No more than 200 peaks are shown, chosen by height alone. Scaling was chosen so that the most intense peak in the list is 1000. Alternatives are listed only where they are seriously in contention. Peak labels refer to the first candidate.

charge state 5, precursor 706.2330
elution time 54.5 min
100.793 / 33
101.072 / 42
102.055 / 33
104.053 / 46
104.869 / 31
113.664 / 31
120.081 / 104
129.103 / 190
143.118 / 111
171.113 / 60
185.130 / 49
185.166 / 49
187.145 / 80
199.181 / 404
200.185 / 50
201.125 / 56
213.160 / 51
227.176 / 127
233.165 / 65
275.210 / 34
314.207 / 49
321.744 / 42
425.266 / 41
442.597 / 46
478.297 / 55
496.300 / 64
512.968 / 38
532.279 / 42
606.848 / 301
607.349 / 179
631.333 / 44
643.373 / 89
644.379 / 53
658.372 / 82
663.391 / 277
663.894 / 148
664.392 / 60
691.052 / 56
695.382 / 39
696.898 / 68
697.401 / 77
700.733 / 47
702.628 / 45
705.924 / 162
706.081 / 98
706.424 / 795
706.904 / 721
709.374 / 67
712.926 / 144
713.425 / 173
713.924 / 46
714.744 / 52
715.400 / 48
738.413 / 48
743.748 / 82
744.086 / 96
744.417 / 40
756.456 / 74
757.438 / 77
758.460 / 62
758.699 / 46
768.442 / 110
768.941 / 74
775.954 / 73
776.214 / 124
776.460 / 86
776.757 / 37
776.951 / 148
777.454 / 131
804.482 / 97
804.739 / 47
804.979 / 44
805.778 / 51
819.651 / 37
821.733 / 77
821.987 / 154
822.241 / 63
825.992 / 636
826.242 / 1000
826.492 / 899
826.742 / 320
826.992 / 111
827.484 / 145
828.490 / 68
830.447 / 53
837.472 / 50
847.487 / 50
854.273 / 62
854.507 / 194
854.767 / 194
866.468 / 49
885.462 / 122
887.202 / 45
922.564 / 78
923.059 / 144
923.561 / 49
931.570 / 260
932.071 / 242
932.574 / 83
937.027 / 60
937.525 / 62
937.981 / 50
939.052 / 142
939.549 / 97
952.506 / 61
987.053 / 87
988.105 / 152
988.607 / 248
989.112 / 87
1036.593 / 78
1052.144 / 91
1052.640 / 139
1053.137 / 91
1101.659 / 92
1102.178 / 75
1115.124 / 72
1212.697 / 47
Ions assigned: imm(Q) (101.072), imm(E) (102.055), imm(F) (120.081), a2 (199.181), a2 13C (200.185), b2 (227.176), b3 (314.207), y3 (425.266), y12+++ (442.597), y8++ (478.297), y4 (496.300), y11++ (606.848), y11++ 13C (607.349), y5 (643.373), y5 13C (644.379), y12++ (663.391), y12++ 13C (663.894), y12++ 13C2 (664.392), precursor-H2O^5 (702.628), y13++ (712.926), y13++ 13C (713.425), y13++ 13C2 (713.924), y6 (756.456), y14-NH3++ (768.442), y14-NH3++ 13C (768.941), y14++ (776.951), y14++ 13C (777.454), y7 (827.484), y7 13C (828.490), b9 (854.507), b18-H2O++ (922.564), b18-NH3++ (923.059), b18-NH3++ 13C (923.561), b18++ (931.570), b18++ 13C (932.071), b18++ 13C2 (932.574), b19++ (988.105), b19++ 13C (988.607), b19++ 13C2 (989.112), b20++ (1052.144), b20++ 13C (1052.640), b20++ 13C2 (1053.137), b21++ (1101.659), y11 (1212.697)
Call: LISLAGGIERLLRLPASTIQVIGAEKALFAHLR (0.90)
Mods: none; Calculated monoisotopic mass: 3526.0875 Da; From protein: RNA 2'-O-methyl modification protein (NOP5/NOP56) (MMP0596, Q6LZM8); Organism: Methanococcus maripaludis; Residues whose order the peaks leave open: L4-E9, R10-T18, G23-E25, H31-R33

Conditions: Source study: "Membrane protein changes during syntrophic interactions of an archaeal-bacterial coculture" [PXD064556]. Species in the dataset: Nitratidesulfovibrio vulgaris str. Hildenborough and Methanococcus maripaludis S2. Conditions of this sample: treatment: monoculture; material: whole cells; medium: CCMA medium, anaerobic, 37 °C; time: stationary phase. Enzyme used for proteolysis: trypsin. MS2 spectra: HCD, acquired on Orbitrap Exploris 480.